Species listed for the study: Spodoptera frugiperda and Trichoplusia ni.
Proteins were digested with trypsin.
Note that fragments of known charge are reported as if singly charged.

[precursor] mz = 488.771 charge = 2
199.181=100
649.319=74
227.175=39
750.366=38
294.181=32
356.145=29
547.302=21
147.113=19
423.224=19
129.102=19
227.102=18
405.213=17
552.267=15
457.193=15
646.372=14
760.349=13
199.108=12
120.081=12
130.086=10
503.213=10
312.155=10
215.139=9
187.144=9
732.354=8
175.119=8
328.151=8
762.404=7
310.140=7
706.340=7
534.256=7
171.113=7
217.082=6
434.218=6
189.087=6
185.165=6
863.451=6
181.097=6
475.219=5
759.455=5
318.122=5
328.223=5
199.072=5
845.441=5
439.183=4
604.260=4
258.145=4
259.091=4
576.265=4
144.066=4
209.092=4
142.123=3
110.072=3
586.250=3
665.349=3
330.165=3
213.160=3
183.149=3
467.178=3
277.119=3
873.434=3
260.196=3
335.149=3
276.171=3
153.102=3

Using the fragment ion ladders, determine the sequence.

The precursor is at m/z 488.771, its charge is 2+, and its neutral mass is 975.527 Da.

y series, read from the C-terminus, beginning at water plus a proton (19.018):
y1 147.113: +128.095 = K
y2 294.181: +147.068 = F
y3 423.224: +129.043 = E
y4 552.267: +129.043 = E
y5 649.319: +97.052 = P
y6 750.366: +101.047 = T
y7 863.451: +113.085 = L/I
From the last y ion up to MH+: 113.08 = L/I

Here is the b series, read from the N-terminus and starting from a proton (1.007):
b2 227.175: +226.168 = possibly L/I + L/I
b3 328.223: +101.048 = T

With a calculated mass of 975.528 Da, LLTPEEFK is the matched peptide. Caveat: nothing in these steps tells L from I.

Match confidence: near certain
Fragment ions: 199.181 a2+; 649.319 y5+; 227.175 b2+; 750.366 y6+; 294.181 y2+; 356.145 int. PEE; 147.113 y1+; 423.224 y3+; 129.102 y1-H2O+; 227.102 int. PE; 405.213 y3-H2O+; 552.267 y4+; 457.193 int. TPEE; 199.108 int. TP; 120.081 immonium F; 130.086 y1-NH3+; 503.213 int. PEEF; 215.139 int. LT; 187.144 int. LT-CO; 732.354 y6-H2O+; 328.151 int. TPE; 310.140 int. TPE-H2O; 534.256 y4-H2O+; 171.113 int. TP-CO; 863.451 y7+; 181.097 int. TP-H2O; 328.223 b3+; 845.441 y7-H2O+; 259.091 int. EE; 209.092 int. PE-H2O; 665.349 b6-H2O+; 277.119 int. EF; 276.171 y2-H2O+